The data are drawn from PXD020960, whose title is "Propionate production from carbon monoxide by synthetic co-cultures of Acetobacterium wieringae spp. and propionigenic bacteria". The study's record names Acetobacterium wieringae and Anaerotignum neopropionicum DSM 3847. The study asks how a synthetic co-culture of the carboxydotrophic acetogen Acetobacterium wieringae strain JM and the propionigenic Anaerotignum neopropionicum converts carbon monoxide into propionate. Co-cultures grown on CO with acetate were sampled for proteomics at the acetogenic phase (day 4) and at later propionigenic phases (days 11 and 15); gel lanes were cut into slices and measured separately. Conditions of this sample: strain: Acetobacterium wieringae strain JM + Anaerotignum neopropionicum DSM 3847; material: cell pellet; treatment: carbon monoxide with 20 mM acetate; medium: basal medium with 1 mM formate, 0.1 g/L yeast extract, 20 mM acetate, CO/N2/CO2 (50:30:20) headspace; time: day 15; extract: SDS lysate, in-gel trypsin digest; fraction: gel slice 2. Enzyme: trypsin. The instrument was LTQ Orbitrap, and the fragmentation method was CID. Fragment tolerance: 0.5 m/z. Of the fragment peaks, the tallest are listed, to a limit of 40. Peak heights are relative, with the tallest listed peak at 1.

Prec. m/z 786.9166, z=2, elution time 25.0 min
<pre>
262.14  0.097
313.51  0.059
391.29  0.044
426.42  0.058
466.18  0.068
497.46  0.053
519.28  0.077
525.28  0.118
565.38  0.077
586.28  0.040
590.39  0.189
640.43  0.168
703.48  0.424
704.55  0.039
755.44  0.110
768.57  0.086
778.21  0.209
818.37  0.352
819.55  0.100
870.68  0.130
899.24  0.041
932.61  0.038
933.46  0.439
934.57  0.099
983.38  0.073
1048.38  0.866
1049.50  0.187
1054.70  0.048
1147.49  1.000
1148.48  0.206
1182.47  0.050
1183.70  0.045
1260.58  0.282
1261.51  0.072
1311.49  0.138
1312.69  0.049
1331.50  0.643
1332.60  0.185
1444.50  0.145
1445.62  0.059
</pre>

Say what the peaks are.
262.14	y2 +SR
391.29	y3 +E
519.28	y4 +Q
590.39	y5 +A
703.48	y6 +L
818.37	y7 +D
933.46	y8 +D
1048.38	y9 +D
1147.49	y10 +V
1260.58	y11 +I
1331.50	y12 +A
1444.50	y13 +I
426.42	b4
525.28	b5 +V
640.43	b6 +D
755.44	b7 +D
870.68	b8 +D
983.38	b9 +L
1054.70	b10 +A
1182.47	b11 +Q
1311.49	b12 +E
565.38	y10-H2O 2+
497.46	a5
778.21	prec-H2O 2+
704.55	y6 isotope
819.55	y7 isotope
934.57	y8 isotope
1049.50	y9 isotope
1148.48	y10 isotope
1261.51	y11 isotope
1332.60	y12 isotope
1445.62	y13 isotope

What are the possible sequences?
KIAIVDDDLAQESR [0.99]

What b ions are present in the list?
b4, b5, b6, b7, b8, b9, b10, b11 and b12.